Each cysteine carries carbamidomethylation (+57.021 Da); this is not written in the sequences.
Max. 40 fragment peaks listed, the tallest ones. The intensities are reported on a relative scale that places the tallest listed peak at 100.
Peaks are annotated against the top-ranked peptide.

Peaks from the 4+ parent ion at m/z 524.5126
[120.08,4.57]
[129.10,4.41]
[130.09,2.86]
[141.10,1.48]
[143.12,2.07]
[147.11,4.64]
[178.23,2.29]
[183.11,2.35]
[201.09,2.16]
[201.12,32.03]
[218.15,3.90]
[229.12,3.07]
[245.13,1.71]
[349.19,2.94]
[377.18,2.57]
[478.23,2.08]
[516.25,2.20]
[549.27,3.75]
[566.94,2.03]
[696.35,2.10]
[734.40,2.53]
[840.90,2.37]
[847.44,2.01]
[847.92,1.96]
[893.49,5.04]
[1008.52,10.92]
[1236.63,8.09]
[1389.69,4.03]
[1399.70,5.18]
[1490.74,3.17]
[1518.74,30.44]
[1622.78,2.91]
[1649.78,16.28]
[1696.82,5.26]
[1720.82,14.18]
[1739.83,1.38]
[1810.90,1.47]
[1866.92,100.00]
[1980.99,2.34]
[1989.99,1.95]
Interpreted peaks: 147.11 is y1 +K; 218.15 is y2 +A; 349.19 is y3 +M; 478.23 is y4 +E; 549.27 is y5 +A; 696.35 is y6 +F; 1696.82 is y14; 1866.92 is y16 +GI; 229.12 is b2 +DL; 1236.63 is b11; 1399.70 is b12 +Y; 129.10 is y1-18; 130.09 is y1-17; 201.12 is a2; 201.09 is internal AE; 120.08 is imm. F
Possible peptides:
- DLGIPTRRPDDYFAEMAK [0.99]
PTMs: none
Chemical formula: C92H143N25O29S
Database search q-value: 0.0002
Order taken from the database: D1-L2, G3-I4, P5-D11

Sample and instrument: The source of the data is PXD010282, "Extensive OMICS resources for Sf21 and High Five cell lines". Species in the dataset: Spodoptera frugiperda and Trichoplusia ni. Digestion: trypsin. Processing: isotope clusters collapsed and converted to charge 1; other peaks left as measured.